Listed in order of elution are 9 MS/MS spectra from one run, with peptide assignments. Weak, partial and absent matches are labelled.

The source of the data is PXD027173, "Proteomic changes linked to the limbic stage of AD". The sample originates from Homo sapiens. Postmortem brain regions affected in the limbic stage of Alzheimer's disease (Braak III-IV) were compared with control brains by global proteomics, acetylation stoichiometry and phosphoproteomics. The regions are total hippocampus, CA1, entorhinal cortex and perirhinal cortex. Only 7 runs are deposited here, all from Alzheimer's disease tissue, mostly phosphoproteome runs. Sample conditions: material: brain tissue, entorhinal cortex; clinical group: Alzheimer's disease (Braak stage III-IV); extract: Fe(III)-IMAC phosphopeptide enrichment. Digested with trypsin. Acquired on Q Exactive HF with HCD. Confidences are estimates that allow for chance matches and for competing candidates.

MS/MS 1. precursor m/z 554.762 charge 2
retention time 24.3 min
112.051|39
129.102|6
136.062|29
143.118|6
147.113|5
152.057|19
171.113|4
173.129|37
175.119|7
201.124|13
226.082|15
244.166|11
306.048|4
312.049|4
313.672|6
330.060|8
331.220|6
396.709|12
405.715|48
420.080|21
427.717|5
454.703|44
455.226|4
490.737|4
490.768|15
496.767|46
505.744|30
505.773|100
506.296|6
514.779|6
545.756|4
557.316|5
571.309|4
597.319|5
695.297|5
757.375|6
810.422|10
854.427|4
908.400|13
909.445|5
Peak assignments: 175.119 is y1, 331.220 is y2, 557.316 is y4, 908.400 is y7, 454.703 is y7^2, 201.124 is b2, 313.672 is y5-H3PO4^2, 810.422 is y7-H3PO4, 405.715 is y7-H3PO4^2, 173.129 is a2, 505.773 is precursor-H3PO4^2, 545.756 is precursor-H2O^2
Best candidate: SLPSS[+79.9663]PERR
Confidence: 95%
Runners-up: SLPS[+79.9663]SPERR - 5%
Modified residues: phosphorylation on S5

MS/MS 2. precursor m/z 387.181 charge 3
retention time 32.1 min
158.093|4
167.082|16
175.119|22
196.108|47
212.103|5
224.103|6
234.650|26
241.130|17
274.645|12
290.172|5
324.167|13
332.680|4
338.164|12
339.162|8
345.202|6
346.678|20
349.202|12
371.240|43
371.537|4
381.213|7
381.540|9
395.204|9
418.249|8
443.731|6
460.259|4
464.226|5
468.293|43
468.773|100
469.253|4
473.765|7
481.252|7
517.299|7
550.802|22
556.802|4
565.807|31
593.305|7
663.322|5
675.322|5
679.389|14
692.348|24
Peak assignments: 175.119 is y1, 290.172 is y5^2, 339.162 is y9^3, 158.093 is y1-NH3, 224.103 is b3-H2O
Best candidate: GSPATS[+79.9663]PHLGR
Confidence: 35%
Runners-up: GS[+79.9663]PATSPHLGR - 20%; GSPAT[+79.9663]SPHLGR - 5%; another sequence or form - 40%

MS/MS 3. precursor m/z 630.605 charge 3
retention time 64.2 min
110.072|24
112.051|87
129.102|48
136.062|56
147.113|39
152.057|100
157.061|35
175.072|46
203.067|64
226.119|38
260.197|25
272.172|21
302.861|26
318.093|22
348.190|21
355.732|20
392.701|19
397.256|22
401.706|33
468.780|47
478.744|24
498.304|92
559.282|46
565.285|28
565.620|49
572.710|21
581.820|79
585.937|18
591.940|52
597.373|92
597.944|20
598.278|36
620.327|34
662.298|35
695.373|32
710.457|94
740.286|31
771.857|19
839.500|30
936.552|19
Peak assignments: 147.113 is y1, 260.197 is y2, 397.256 is y3, 498.304 is y4, 597.373 is y5, 710.457 is y6, 355.732 is y6^2, 839.500 is y7, 936.552 is y8, 468.780 is y8^2, 203.067 is b2, 318.093 is b3, 129.102 is y1-H2O, 175.072 is a2, 597.944 is precursor-H3PO4^3, 110.072 is imm H, 598.278 is precursor-H3PO4^3 iso1
Best candidate: SDDSKS[+79.9663]SS[+79.9663]PELVTHLK
Confidence: 30%
Runners-up: SDDS[+79.9663]KSSS[+79.9663]PELVTHLK - 25%; SDDSKSS[+79.9663]S[+79.9663]PELVTHLK - 20%; SDDSKS[+79.9663]S[+79.9663]SPELVTHLK - 10%; another sequence or form - 15%

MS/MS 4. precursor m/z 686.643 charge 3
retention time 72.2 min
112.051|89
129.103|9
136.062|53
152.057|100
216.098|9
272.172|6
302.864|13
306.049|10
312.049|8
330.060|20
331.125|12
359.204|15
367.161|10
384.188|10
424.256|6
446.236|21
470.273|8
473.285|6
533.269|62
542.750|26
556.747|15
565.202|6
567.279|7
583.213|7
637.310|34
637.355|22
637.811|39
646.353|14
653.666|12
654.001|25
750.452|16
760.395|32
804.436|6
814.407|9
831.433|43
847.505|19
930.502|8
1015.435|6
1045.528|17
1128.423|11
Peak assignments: 359.204 is y3, 446.236 is y4, 533.269 is y5, 646.353 is y6, 760.395 is y7, 831.433 is y8, 930.502 is y9, 1045.528 is y10, 216.098 is b2, 583.213 is b5, 1128.423 is b10, 814.407 is y8-NH3, 384.188 is b4-H3PO4, 565.202 is b5-H2O, 331.125 is int SQD
Best candidate: QSS[+79.9663]VTSQSQDVANLSSPSR
Confidence: 75%
Runners-up: QS[+79.9663]SVTSQSQDVANLSSPSR - 10%; QSSVT[+79.9663]SQSQDVANLSSPSR - 10%

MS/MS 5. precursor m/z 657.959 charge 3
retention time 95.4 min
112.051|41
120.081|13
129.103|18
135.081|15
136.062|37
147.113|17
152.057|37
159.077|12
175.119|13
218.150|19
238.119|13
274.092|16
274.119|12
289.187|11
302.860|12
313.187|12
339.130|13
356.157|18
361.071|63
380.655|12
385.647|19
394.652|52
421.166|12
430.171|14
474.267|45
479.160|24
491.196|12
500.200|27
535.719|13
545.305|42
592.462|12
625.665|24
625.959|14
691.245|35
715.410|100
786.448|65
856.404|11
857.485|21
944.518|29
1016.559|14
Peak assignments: 147.113 is y1, 218.150 is y2, 289.187 is y3, 474.267 is y5, 545.305 is y6, 715.410 is y8, 786.448 is y9, 857.485 is y10, 944.518 is y11, 129.103 is y1-H2O, 356.157 is b4-H3PO4, 691.245 is b7-H3PO4, 159.077 is int AS, 313.187 is int AAGL
Best candidate: QSS[+79.9663]APAS[+79.9663]PAASAAGLAGQAAK
Confidence: 55%
Runners-up: QS[+79.9663]SAPAS[+79.9663]PAASAAGLAGQAAK - 40%

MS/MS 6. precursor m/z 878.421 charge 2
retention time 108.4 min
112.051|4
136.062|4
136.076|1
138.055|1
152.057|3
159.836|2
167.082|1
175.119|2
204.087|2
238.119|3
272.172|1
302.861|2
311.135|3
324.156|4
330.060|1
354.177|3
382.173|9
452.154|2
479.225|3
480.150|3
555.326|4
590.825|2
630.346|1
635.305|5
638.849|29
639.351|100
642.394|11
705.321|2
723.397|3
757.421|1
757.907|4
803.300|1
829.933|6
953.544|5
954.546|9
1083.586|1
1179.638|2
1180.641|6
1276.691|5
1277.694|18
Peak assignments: 175.119 is y1, 642.394 is y6, 757.421 is y7, 953.544 is y9, 1179.638 is y11, 1276.691 is y12, 638.849 is y12^2, 480.150 is b5, 803.300 is b8, 311.135 is b4-H3PO4, 382.173 is b5-H3PO4, 479.225 is b6-H3PO4, 705.321 is b8-H3PO4, 452.154 is a5, 324.156 is int PPE, 635.305 is int PPEPVD
Best candidate: SGS[+79.9663]PAPPEPVDPSLGLR
Confidence: 60%
Runners-up: S[+79.9663]GSPAPPEPVDPSLGLR - 25%

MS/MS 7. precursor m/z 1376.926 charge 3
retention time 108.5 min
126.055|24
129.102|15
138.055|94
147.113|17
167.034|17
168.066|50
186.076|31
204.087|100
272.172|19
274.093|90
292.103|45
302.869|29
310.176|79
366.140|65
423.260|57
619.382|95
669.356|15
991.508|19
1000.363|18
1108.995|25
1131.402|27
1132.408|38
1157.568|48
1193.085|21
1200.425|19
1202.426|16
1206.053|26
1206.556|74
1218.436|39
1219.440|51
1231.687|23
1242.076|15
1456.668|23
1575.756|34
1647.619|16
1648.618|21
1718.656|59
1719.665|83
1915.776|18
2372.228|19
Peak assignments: 147.113 is y1, 310.176 is y2, 423.260 is y3, 619.382 is y5, 991.508 is y8, 1575.756 is y14, 1206.053 is y22^2, 1000.363 is b9, 1131.402 is b10, 1218.436 is b11, 1647.619 is b16, 1718.656 is b17, 129.102 is y1-H2O, 1200.425 is b11-H2O, 1219.440 is b11 iso1, 1648.618 is b16 iso1, 1719.665 is b17 iso1
Best candidate: IC[+57.0215]DGHGC[+57.0215]EAMSPSSSAAPVSSGLQS[+79.9663]PTGDDVDEQPVIYK
Confidence: 75%
Runners-up: IC[+57.0215]DGHGC[+57.0215]EAMSPSSSAAPVS[+79.9663]SGLQSPTGDDVDEQPVIYK - 5%; IC[+57.0215]DGHGC[+57.0215]EAMSPSSSAAPVSS[+79.9663]GLQSPTGDDVDEQPVIYK - 5%

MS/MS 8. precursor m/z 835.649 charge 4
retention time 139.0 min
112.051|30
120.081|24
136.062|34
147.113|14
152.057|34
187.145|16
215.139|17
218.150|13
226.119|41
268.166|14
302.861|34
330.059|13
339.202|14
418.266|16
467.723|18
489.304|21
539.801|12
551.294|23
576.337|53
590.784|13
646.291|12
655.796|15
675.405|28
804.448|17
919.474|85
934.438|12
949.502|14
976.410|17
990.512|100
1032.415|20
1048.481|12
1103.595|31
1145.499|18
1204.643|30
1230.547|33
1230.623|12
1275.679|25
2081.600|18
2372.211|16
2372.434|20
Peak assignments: 147.113 is y1, 218.150 is y2, 418.266 is y4, 489.304 is y5, 576.337 is y6, 675.405 is y7, 804.448 is y8, 919.474 is y9, 990.512 is y10, 1103.595 is y11, 1204.643 is y12, 1275.679 is y13, 551.294 is b5, 976.410 is b18^2, 1032.415 is b10-H2O, 1145.499 is b11-H2O, 590.784 is b12-H3PO4^2, 187.145 is int TL-CO, 215.139 is int TL, 226.119 is int PQ, 339.202 is int PQL
Best candidate: HLSNVSS[+79.9663]TGSIDM[+15.9949]VDSPQLATLADEVSASLAK
Confidence: 35%
Runners-up: HLSNVS[+79.9663]STGSIDM[+15.9949]VDSPQLATLADEVSASLAK - 35%; HLSNVSST[+79.9663]GSIDM[+15.9949]VDSPQLATLADEVSASLAK - 15%; HLSNVSSTGS[+79.9663]IDM[+15.9949]VDSPQLATLADEVSASLAK - 5%; another sequence or form - 10%

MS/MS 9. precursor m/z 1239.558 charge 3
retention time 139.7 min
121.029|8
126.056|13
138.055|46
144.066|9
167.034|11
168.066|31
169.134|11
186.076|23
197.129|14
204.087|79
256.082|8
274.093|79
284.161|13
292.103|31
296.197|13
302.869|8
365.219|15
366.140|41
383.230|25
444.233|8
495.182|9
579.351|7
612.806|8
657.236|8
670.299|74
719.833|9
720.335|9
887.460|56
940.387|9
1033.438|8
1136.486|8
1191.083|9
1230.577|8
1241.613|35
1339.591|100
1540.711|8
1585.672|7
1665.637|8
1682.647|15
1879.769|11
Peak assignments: 887.460 is y9, 444.233 is y9^2, 1339.591 is y13, 670.299 is y13^2, 719.833 is y14^2, 1136.486 is b11, 1682.647 is b17, 1241.613 is y13-H3PO4, 284.161 is int SPV, 296.197 is int PVV, 383.230 is int SPVV, 720.335 is y14^2 iso1
Best candidate: VGLVEDS[+79.9663]PSTAGDGDDSPVVSLTVPSTS[+79.9663]PPSSSGLSR
Confidence: 35%
Runners-up: VGLVEDSPS[+79.9663]TAGDGDDSPVVSLTVPSTS[+79.9663]PPSSSGLSR - 5%; another sequence or form - 60%